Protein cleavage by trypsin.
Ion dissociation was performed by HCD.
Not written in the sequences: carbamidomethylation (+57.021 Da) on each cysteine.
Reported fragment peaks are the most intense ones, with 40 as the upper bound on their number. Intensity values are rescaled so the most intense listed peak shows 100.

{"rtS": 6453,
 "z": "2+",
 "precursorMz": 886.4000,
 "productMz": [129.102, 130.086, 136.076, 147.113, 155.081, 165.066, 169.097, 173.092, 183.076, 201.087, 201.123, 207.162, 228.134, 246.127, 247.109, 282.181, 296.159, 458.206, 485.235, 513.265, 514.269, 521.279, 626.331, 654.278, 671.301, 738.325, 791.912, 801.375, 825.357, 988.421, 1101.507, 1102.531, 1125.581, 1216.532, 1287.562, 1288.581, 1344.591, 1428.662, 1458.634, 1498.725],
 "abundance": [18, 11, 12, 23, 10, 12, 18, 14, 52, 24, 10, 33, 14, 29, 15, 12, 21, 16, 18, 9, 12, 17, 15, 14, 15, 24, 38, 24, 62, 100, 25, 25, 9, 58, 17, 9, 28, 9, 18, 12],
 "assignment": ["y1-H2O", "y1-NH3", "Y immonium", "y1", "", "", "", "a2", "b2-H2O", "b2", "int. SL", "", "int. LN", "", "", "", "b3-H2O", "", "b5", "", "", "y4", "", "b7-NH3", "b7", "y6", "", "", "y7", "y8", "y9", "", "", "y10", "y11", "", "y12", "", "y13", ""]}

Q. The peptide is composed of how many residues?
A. Residues: 16.

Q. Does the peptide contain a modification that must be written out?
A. Yes, it carries acetylation on the N-terminus.

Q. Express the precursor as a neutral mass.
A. 1770.785 Da, which is the difference m/z − 1.00728 multiplied by 2.

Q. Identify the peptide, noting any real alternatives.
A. [+42.0106]-ASLNGADIYSGCCTLK, 99%

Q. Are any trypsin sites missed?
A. No.

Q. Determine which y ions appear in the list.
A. y1, y4, y6, y7, y8, y9, y10, y11, y12 and y13.

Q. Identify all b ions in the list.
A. b2, b5 and b7.

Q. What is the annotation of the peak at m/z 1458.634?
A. m/z 1458.634 is due to y13, that is, the last 13 residues (NGADIYSGCCTLK), charge 1+.